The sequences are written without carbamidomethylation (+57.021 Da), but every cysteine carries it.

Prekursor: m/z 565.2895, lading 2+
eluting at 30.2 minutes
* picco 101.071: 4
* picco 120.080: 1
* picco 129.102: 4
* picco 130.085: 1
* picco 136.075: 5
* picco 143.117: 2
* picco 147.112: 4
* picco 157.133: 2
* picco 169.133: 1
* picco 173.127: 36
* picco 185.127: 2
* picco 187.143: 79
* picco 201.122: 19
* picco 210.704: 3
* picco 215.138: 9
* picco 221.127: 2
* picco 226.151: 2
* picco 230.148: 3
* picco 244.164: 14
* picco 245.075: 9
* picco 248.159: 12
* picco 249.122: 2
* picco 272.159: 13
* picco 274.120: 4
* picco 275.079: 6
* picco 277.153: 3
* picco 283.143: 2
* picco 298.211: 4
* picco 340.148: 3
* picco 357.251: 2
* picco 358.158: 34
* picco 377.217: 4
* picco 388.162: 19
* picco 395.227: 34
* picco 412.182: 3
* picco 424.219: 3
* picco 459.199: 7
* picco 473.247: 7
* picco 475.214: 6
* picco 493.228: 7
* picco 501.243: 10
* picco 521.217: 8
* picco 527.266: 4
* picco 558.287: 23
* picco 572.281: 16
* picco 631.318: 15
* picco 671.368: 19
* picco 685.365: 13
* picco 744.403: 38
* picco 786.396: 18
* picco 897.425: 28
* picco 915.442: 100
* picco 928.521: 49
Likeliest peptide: TIEDLYFTK, confident, 99%
Chemical formula: C53H80N10O17; Monoisotopic mass: 1128.5703 Da; Error: -5.2 ppm; Bonds covered: 7 of 8; From protein: Uncharacterized protein (PPAR00522_LOCUS6700, A0A7S0USD0); Protein positions: 39-47
Peak identities: {"915.442": "y7", "187.143": "a2", "395.227": "y3", "358.158": "internal IED", "897.425": "y7-H2O", "558.287": "y4", "671.368": "y5", "786.396": "y6", "572.281": "b5", "248.159": "y2", "215.138": "b2", "245.075": "internal ED", "521.217": "internal EDLY", "459.199": "b4", "136.075": "imm. Y", "377.217": "y3-H2O", "129.102": "y1-H2O", "147.112": "y1", "277.153": "internal LY", "340.148": "internal IED-H2O", "424.219": "internal LYF", "412.182": "internal YFT", "230.148": "y2-H2O", "249.122": "internal FT", "221.127": "internal FT-CO", "130.085": "y1-NH3", "120.080": "imm. F"}
Apparently also in the isolation window: TVAILCNIPK/2 at m/z 564.82, with b2 201.122, y2 244.164, b3 272.159, y5 631.318, y6 744.403, y8 928.521

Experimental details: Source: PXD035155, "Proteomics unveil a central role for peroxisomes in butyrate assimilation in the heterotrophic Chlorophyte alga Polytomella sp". The material is from Polytomella sp. SAG 198.80. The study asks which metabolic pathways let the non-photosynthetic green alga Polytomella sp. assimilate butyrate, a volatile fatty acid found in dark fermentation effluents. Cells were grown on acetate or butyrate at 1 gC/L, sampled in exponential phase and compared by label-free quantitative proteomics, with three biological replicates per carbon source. The peptides come from proteins digested with trypsin. MS used: Q Exactive HF.